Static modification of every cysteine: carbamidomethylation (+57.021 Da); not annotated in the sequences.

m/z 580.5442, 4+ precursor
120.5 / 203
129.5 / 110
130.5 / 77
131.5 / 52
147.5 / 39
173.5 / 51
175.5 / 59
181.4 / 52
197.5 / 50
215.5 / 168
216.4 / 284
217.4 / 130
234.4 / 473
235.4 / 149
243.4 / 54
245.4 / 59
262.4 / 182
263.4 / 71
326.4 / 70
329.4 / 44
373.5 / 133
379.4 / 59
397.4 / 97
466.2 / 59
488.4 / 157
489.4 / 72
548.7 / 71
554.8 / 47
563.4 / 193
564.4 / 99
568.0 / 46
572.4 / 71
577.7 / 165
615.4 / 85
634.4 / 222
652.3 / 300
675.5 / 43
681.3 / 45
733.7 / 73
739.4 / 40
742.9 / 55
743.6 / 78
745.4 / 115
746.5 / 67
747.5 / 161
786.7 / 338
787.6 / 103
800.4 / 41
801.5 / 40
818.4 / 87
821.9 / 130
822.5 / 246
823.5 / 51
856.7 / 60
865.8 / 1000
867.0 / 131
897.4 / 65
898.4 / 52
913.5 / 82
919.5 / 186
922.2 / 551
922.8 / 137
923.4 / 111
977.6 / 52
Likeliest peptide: NFSQLSASSVRPDGKPCPPFK, 99%
Modified residues: only the fixed ones
Elemental formula: C102H159N29O31S
Calculated mass: 2318.1478 Da
Mass error: -0.0 ppm
Explained intensity: 42%
Protein match: Replication factor C subunit 2 (Rfc37, Q9VX15)
Precursor neutral mass: 2318.148 Da
Order taken from the database: N1-F2, S3-Q4, S8-K15, P16-C17, P18-K21
Fragment ions:
234.4 → a2
262.4 → b2
373.5 → y6^2 or y3-H2O
488.4 → y4
577.7 → y16^3
615.4 → y17^3
745.4 → y6
746.5 → y6 isotope
786.7 → y14^2
818.4 → b8-NH3
821.9 → y15^2
865.8 → y16^2
922.2 → y17^2

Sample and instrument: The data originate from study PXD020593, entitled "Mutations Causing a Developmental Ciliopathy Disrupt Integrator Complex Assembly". Species in the dataset: Drosophila melanogaster and Homo sapiens. Protease used: trypsin. The spectra were recorded on Orbitrap Fusion. Expect fragment mass errors of up to 0.5 m/z.